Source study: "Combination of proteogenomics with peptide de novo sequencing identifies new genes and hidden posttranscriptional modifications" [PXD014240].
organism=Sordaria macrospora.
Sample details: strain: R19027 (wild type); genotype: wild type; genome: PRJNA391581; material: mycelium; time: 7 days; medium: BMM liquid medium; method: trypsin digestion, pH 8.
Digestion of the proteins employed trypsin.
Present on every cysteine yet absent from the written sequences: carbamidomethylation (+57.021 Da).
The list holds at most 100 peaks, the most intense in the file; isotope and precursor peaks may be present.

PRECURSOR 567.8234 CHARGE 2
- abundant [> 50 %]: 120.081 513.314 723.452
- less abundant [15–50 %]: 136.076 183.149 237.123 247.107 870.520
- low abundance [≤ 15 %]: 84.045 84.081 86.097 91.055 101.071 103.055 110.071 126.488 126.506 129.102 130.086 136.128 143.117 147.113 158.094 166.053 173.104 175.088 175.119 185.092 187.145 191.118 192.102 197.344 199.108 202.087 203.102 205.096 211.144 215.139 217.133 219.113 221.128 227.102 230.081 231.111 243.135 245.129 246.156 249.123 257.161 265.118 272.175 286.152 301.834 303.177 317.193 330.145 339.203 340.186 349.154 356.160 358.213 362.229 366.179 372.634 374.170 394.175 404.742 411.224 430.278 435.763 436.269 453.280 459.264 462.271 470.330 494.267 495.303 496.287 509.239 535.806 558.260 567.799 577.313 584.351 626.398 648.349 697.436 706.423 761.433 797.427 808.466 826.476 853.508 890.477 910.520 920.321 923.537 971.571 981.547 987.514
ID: YTFPIPIQR
ID confidence: 90%
Modified residues: none; Molecular formula: C55H83N13O13; Precursor mass error: +7.9 ppm; Share of listed intensity explained: 68%; Cleavages seen: 7 of 8; Protein match: Arrestin C-terminal-like domain-containing protein (SMACR_06253, A0A8S8ZBV2); Neutral mass: 1133.632 Da
Assignments:
84.05,immonium Q-17
86.10,immonium L/I
101.07,immonium Q
120.08,immonium F
136.08,immonium Y
158.09,y1-17
175.12,y1
183.15,int. PI-28
211.14,int. PI
221.13,int. TF-28
231.11,int. TF-18
237.12,a2
247.11,b2-18
249.12,int. TF
257.16,y4(2+)
265.12,b2
286.15,y2-17
303.18,y2
339.20,int. PIQ
358.21,int. FPI
362.23,y6(2+)
394.18,b3-18
435.76,y7(2+)
436.27,y7(2+) iso1
495.30,y4-18
496.29,y4-17
509.24,b4
513.31,y4
626.40,y5
706.42,y6-17
723.45,y6
870.52,y7
971.57,y8
Likely also present: FPELAM(ox)IAAR/2 at m/z 567.80, with b2 245.13, y2 246.16, y3 317.19, b3 374.17, y4 430.28, y5 577.31, y6 648.35, y7 761.43, y8 890.48